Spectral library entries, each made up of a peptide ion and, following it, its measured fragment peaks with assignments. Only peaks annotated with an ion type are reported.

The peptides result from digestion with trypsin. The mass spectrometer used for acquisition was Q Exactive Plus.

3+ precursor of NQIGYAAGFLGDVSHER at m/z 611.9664
136.0756:40% Y immonium; 175.1189:14% y(1); 193.0971:17% internal-GY-CO
200.1037:6% internal-AAG; 207.1127:7% internal-YA-CO; 215.1152:6% a(2)
221.0916:21% internal-GY; 225.0980:4% b(2)-H2O; 226.0822:38% b(2)-NH3
235.1061:7% internal-YA; 243.1084:63% b(2); 276.1344:9% internal-AGF
292.1288:24% internal-GYA; 304.1605:7% y(2); 334.1755:4% internal-IGY
339.1660:4% b(3)-NH3; 347.1725:4% internal-AAGF; 356.1922:17% b(3)
363.1667:9% y(6)-NH3 2+; 441.2228:13% y(3); 456.7290:7% y(8) 2+
528.2518:31% y(4); 558.7768:4% y(10) 2+; 627.3199:45% y(5)
629.8109:4% y(12) 2+; 742.3412:19% y(6); 758.3478:3% b(8)-NH3
782.3380:4% y(7)-NH3; 799.3679:100% y(7); 912.4520:61% y(8)
1059.5201:17% y(9); 1116.5433:57% y(10); 1187.5764:25% y(11)
1258.6151:11% y(12)
Probability correct: 99%